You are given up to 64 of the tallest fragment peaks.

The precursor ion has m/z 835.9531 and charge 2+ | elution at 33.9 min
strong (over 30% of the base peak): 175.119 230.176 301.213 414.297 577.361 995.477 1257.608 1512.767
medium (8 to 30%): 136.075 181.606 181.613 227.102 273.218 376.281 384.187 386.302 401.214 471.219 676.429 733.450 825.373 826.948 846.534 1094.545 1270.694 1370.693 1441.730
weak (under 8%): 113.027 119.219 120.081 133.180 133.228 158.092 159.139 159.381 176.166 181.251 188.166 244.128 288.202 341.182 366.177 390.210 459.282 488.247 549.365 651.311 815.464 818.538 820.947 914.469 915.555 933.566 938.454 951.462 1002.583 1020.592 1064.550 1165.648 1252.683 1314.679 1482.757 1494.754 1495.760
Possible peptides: {"(+229.16)-ALYVGISSYSPER": "99%"}
PTMs: a TMT 6/10/11-plex tag on the N-terminus | Chemical formula: C73[13C]4H120N17[15N]O23 | Precursor error: +2.3 ppm | Share of listed intensity explained: 60% | Backbone bonds with an ion: 11 of 12 | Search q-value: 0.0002 | Species: Escherichia coli | Observed mass: 1669.892 Da | Order not fixed by the main ion series: P11-E12
Interpreted peaks: 301.213 = b_1, 414.297 = b_2, 577.361 = b_3, 1257.608 = y_11, 995.477 = y_9, 175.119 = y_1, 733.450 = b_5, 384.187 = y_3-NH3, 1094.545 = y_10, 1370.693 = y_12, 676.429 = b_4, 386.302 = a_2, 136.075 = immonium Y, 826.948 = parent-H2O++, 401.214 = y_3, 471.219 = y_4-NH3, 846.534 = b_6, 825.373 = y_7, 227.102 = int(PE), 1270.694 = b_10, 1002.583 = b_8-H2O, 549.365 = a_3, 938.454 = y_8, 933.566 = b_7, 158.092 = y_1-NH3, 488.247 = y_4, 818.538 = a_6, 1252.683 = b_10-H2O, 651.311 = y_5, 1165.648 = b_9-H2O, 1020.592 = b_8, 915.555 = b_7-H2O

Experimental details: The sample derives from Escherichia coli. The sample: strain: DH5-alpha; material: cell lysate digest; medium: LB broth. Proteolysis: trypsin. Tandem mass spectra were obtained on Orbitrap Fusion by means of HCD fragmentation.